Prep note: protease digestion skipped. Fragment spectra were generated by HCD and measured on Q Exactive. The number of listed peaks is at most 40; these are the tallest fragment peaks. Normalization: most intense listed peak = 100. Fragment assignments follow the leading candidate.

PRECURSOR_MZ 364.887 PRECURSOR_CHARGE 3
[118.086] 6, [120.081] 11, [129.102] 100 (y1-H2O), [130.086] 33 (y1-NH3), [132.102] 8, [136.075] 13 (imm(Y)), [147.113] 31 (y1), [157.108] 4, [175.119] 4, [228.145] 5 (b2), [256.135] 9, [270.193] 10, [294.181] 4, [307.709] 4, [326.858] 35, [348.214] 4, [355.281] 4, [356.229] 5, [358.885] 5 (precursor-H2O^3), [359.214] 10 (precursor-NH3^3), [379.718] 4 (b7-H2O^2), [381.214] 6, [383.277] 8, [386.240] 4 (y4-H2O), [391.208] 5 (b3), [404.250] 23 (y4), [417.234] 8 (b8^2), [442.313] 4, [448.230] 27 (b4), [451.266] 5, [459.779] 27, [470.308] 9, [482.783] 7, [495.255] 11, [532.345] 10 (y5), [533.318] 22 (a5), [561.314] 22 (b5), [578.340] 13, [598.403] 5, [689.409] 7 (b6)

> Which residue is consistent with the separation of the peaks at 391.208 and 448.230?
The two peaks differ by 57.022; this matches glycine (G), residue mass 57.021.

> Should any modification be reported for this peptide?
No modifications to list.

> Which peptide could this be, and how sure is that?
RAYGLKSGLK
ID confidence: 99%

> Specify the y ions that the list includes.
y1, y4 and y5.